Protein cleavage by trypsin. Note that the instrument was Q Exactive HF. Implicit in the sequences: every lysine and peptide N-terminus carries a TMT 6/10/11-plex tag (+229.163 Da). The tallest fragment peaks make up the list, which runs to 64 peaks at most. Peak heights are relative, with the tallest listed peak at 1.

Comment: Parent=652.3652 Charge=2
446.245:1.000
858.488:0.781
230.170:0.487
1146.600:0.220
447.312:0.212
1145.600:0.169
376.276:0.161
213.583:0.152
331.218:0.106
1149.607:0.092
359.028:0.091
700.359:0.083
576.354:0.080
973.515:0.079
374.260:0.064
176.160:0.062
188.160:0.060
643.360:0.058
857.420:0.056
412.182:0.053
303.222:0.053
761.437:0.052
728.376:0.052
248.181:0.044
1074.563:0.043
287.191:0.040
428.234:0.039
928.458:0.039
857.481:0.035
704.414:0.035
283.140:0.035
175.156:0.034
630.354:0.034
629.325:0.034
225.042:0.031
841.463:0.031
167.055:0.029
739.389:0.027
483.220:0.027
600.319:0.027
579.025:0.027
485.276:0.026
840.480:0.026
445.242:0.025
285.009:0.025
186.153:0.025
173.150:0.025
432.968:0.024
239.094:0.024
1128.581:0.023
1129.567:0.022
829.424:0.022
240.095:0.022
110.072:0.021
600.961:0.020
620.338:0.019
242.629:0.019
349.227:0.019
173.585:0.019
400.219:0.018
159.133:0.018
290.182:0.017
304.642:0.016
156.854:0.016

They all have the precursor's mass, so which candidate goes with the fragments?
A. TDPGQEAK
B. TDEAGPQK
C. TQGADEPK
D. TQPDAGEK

Choice A (TDPGQEAK). Per candidate, the matched b and y ions number 13 for A, 6 for B, 4 for C and 4 for D.

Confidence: 99%
Marked peaks:
| m/z | ion |
|---|---|
| 230.17 | intact tag |
| 283.14 | internal PGQ |
| 303.22 | a1+ |
| 331.22 | b1+ |
| 376.28 | y1+ |
| 412.18 | internal PGQE |
| 428.23 | b2-H2O+ |
| 446.25 | b2+ |
| 447.31 | y2+ |
| 483.22 | internal PGQEA |
| 576.35 | y3+ |
| 600.32 | b4+ |
| 643.36 | precursor-H2O++ |
| 704.41 | y4+ |
| 728.38 | b5+ |
| 761.44 | y5+ |
| 829.42 | a6+ |
| 840.48 | y6-H2O+ |
| 841.46 | y6-NH3+ |
| 857.42 | b6+ |
| 858.49 | y6+ |
| 928.46 | b7+ |
| 973.52 | y7+ |